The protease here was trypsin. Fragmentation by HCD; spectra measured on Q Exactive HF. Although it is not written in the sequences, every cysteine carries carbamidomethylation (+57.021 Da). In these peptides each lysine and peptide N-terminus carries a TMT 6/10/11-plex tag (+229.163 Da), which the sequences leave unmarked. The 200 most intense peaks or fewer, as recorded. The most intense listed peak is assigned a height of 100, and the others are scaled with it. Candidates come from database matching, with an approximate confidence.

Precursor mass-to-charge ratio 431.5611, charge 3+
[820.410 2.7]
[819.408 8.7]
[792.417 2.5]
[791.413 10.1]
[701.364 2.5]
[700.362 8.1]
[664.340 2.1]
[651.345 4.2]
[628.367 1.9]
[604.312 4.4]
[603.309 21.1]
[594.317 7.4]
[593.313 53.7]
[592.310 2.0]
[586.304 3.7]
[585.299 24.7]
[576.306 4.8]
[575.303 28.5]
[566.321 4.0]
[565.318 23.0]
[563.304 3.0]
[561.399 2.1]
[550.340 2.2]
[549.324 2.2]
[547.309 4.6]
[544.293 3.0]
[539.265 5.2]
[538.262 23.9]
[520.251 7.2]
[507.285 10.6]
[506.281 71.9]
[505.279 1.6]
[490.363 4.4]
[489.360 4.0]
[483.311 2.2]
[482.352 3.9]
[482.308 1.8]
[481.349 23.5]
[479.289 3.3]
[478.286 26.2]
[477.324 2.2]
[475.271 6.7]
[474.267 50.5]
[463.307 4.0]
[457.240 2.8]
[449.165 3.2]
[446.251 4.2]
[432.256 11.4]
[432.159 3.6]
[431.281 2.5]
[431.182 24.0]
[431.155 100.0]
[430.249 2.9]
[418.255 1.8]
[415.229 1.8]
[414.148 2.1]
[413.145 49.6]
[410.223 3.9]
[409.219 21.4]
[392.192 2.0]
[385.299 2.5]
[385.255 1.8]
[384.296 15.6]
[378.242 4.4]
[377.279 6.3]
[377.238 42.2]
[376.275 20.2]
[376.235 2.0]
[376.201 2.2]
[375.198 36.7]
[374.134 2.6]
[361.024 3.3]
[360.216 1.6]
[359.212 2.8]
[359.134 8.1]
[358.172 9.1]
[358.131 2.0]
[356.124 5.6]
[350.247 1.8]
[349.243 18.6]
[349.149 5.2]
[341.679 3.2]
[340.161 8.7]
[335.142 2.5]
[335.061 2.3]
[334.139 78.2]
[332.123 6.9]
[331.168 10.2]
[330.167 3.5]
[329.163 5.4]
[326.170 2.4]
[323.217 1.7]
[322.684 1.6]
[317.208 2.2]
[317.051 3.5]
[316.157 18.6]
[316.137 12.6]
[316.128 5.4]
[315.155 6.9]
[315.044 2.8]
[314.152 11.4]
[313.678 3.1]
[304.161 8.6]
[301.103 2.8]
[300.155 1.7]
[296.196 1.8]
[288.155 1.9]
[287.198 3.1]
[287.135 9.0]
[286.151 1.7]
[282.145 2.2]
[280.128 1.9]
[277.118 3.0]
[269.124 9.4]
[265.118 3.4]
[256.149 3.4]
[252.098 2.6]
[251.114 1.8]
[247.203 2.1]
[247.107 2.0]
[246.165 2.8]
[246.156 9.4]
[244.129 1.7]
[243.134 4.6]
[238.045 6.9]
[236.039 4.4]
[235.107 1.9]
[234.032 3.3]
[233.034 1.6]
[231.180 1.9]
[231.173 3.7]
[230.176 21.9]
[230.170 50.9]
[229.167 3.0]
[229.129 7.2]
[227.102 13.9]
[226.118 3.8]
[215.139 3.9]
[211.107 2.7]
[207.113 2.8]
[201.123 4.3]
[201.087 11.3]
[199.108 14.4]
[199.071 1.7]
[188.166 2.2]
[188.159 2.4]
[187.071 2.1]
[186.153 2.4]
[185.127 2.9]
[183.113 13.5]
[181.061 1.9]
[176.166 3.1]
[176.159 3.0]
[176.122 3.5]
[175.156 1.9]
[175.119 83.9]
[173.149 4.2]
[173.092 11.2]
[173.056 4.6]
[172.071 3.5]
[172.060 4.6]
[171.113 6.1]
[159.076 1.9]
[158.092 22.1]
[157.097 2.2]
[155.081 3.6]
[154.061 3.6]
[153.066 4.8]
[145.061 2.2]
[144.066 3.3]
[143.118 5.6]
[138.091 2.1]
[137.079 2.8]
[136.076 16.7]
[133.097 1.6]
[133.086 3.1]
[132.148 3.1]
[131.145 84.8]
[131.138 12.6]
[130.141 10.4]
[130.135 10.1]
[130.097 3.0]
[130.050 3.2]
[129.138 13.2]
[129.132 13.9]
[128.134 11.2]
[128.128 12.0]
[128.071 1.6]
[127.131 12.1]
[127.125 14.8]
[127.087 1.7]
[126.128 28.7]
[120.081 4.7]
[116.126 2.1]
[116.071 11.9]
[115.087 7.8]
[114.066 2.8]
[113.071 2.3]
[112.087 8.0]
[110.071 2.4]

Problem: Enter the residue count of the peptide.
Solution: 9 residues.

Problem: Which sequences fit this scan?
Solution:
- FESPEVAER (0.99)

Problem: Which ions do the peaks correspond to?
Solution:
175.119,y1
304.161,y2
375.198,y3
474.267,y4
603.309,y5
700.362,y6
377.238,b1
506.281,b2
593.313,b3
819.408,b5
158.092,y1-NH3
286.151,y2-H2O
287.135,y2-NH3
358.172,y3-NH3
457.240,y4-NH3
585.299,y5-H2O
341.679,y6-H2O++
575.303,b3-H2O
349.243,a1
478.286,a2
565.318,a3
791.413,a5
143.118,internal VA-CO
171.113,internal VA
173.092,internal AE-CO
199.108,internal PE-CO
201.087,internal AE
227.102,internal PE
282.145,internal EVA-H2O
300.155,internal EVA
326.170,internal PEV
112.087,Imm-R-NH3
120.081,Imm-F
230.170,cleaved tag
126.128,reporter ion
127.125,reporter ion
127.131,reporter ion
128.128,reporter ion
128.134,reporter ion
129.132,reporter ion
129.138,reporter ion
130.135,reporter ion
130.141,reporter ion
131.138,reporter ion
131.145,reporter ion
132.148,reporter ion iso1
176.122,y1 iso1
231.173,cleaved tag iso1
350.247,a1 iso1
376.201,y3 iso1
378.242,b1 iso1
475.271,y4 iso1
479.289,a2 iso1
507.285,b2 iso1
566.321,a3 iso1
576.306,b3-H2O iso1
586.304,y5-H2O iso1
594.317,b3 iso1
604.312,y5 iso1
701.364,y6 iso1
792.417,a5 iso1
820.410,b5 iso1

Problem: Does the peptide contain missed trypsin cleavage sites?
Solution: No missed cleavages.

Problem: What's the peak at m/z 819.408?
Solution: That peak, m/z 819.408, is b5: the first 5 residues (FESPE), charge 1+.

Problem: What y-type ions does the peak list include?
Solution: y1, y2, y3, y4, y5 and y6.